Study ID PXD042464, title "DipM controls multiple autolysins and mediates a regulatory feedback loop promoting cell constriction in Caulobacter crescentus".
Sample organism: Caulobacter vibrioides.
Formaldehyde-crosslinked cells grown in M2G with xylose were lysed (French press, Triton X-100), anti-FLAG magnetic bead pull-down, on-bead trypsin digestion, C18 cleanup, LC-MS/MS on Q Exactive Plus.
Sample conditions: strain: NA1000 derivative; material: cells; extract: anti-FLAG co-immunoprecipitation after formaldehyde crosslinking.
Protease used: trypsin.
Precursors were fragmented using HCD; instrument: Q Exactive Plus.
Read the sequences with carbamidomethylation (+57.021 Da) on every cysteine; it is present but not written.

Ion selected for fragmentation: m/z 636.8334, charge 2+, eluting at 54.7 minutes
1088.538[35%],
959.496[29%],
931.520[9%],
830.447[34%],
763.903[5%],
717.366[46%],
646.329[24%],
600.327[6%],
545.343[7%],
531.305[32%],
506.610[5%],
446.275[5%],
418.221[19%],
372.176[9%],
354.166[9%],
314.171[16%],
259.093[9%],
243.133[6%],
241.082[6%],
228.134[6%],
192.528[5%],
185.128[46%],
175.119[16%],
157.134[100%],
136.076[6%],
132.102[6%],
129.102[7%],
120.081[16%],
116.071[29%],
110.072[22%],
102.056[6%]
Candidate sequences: {"ALEELADLGWR": "confident"}
Modifications: none | Molecular formula: C57H89N15O18 | Calculated mass: 1271.6510 Da | Intensity explained: 77% | Backbone bonds with an ion: 8 of 10 | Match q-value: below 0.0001 | Taxon: Caulobacter vibrioides
Explained peaks:
mz,ion
175.119,y1 +R
418.221,y3 +GW
531.305,y4 +L
646.329,y5 +D
717.366,y6 +A
830.447,y7 +L
959.496,y8 +E
1088.538,y9 +E
185.128,b2 +AL
314.171,b3 +E
157.134,a2
241.082,int EE-18
243.133,int LE
259.093,int EE
354.166,int LEE-18
372.176,int LEE
102.056,Imm-E